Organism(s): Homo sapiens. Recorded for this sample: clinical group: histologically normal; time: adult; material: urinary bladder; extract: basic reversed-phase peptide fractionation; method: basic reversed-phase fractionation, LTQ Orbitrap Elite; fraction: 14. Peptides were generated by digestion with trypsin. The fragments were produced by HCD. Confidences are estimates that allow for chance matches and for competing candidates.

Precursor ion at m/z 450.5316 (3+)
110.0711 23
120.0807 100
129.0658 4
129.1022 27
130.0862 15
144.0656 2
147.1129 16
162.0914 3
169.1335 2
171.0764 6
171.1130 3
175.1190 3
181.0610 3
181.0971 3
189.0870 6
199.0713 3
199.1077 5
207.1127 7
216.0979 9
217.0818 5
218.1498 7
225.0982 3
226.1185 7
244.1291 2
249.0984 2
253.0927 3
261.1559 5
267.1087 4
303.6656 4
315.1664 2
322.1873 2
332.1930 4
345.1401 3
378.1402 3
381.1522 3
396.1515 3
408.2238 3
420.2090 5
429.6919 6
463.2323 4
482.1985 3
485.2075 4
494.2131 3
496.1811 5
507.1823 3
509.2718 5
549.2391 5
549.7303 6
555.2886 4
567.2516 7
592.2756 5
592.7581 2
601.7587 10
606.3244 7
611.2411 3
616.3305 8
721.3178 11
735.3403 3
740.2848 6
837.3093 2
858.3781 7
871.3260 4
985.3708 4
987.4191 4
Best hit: FSQEHEEMNAK (very strong)
Mods: none
Bonds covered: 9 of 10
From protein: Filamin-A-interacting protein 1 (FILIP1, Q7Z7B0)
Location: 310-320
Organism: Homo sapiens
Observed mass: 1348.573 Da
Order taken from the database: S2-Q3
Fragment annotation:
m/z 120.08: imm F
m/z 129.10: y1-H2O
m/z 110.07: imm H
m/z 147.11: y1
m/z 130.09: y1-NH3
m/z 721.32: y6
m/z 601.76: y10++
m/z 216.10: internal SQ
m/z 207.11: a2
m/z 218.15: y2
m/z 858.38: y7
m/z 549.73: y9-NH3++
m/z 429.69: y7++
m/z 592.28: y5
m/z 549.24: y9-H2O++
m/z 267.11: internal EH
m/z 987.42: y8
m/z 485.21: y8-H2O++
m/z 332.19: y3
m/z 463.23: y4
m/z 378.14: internal EHE-H2O
m/z 482.20: internal SQEH
m/z 396.15: internal EHE
m/z 345.14: internal SQE
m/z 494.21: y8++
m/z 249.10: internal EH-H2O
m/z 592.76: y10-H2O++
m/z 315.17: y3-NH3